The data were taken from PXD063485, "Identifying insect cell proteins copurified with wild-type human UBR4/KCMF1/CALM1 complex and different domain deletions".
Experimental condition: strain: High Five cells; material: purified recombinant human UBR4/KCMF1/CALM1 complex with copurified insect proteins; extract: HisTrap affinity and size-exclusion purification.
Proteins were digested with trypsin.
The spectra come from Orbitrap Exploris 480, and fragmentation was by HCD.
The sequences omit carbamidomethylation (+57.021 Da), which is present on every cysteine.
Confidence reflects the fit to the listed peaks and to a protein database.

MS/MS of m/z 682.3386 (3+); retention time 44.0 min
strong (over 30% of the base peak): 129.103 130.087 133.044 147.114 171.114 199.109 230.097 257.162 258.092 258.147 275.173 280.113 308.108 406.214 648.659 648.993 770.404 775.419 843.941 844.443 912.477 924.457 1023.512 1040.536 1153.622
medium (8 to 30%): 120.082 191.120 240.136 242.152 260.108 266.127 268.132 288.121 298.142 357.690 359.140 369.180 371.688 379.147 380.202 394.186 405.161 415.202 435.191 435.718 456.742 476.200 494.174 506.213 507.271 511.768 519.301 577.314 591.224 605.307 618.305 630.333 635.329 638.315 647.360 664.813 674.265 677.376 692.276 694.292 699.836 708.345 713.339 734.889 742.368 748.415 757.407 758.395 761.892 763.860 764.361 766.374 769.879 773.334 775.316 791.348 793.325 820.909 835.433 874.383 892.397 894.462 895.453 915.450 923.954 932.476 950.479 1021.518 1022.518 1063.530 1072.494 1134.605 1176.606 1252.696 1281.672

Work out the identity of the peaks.
| m/z | ion |
|---|---|
| 147.114 | y1 |
| 275.173 | y2 |
| 406.214 | y3 |
| 519.301 | y4 |
| 647.360 | y5 |
| 775.419 | y6 |
| 912.477 | y7 |
| 456.742 | y7++ |
| 1040.536 | y8 |
| 1153.622 | y9 |
| 577.314 | y9++ |
| 1252.696 | y10 |
| 677.376 | y11++ |
| 734.889 | y12++ |
| 770.404 | y13++ |
| 843.941 | y14++ |
| 923.954 | y15++ |
| 648.659 | y16+++ |
| 199.109 | b2 |
| 359.140 | b3 |
| 506.213 | b4 |
| 692.276 | b6 |
| 793.325 | b7 |
| 892.397 | b8 |
| 699.836 | b12++ |
| 763.860 | b13++ |
| 129.103 | y1-H2O |
| 130.087 | y1-NH3 |
| 257.162 | y2-H2O |
| 258.147 | y2-NH3 |
| 630.333 | y5-NH3 |
| 758.395 | y6-NH3 |
| 895.453 | y7-NH3 |
| 1023.512 | y8-NH3 |
| 761.892 | y13-NH3++ |
| 835.433 | y14-NH3++ |
| 915.450 | y15-NH3++ |
| 674.265 | b6-H2O |
| 775.316 | b7-H2O |
| 874.383 | b8-H2O |
| 171.114 | a2 |
| 230.097 | internal PC-CO |
| 242.152 | internal LQ |
| 258.092 | internal PC |
| 260.108 | internal MQ |
| 266.127 | internal QH |
| 280.113 | internal CF-CO |
| 288.121 | internal ADT |
| 308.108 | internal CF |
| 379.147 | internal CFA |
| 394.186 | internal QHQ |
| 405.161 | internal PCF |
| 435.191 | internal FADT |
| 476.200 | internal PCFA |
| 494.174 | internal CFAD |
| 507.271 | internal LQHQ |
| 591.224 | internal PCFAD |
| 120.082 | imm(F) |
| 133.044 | imm(C(cam)) |
| 648.993 | y16+++ iso1 |
| 764.361 | b13++ iso1 |
| 844.443 | y14++ iso1 |
| 924.457 | y15++ iso1 |

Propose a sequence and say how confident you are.
TPCFADTVLQHQQIMQK
Est. probability: 0.98